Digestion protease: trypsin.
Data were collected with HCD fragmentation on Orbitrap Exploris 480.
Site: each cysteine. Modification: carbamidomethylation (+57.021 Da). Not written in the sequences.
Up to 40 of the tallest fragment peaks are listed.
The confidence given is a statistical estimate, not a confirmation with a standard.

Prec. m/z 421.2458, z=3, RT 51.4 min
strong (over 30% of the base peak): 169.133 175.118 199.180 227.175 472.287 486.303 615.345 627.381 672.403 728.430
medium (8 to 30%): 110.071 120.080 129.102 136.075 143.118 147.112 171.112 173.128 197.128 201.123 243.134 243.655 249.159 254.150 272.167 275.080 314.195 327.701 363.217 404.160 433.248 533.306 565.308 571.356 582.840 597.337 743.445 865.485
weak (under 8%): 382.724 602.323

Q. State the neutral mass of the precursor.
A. 1260.716 Da = 3 × (m/z − 1.00728).

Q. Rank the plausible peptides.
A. PVTVTHPEIIR, probability 0.99

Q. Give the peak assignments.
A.
m/z 110.071: H immonium
m/z 169.133: a2
m/z 175.118: y1
m/z 197.128: b2
m/z 314.195: y5^2
m/z 382.724: y6^2
m/z 433.248: y7^2
m/z 533.306: y9^2
m/z 582.840: y10^2
m/z 627.381: y5
m/z 865.485: y7

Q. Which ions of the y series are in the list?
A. y1, y5, y6, y7, y9 and y10.

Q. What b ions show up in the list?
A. b2.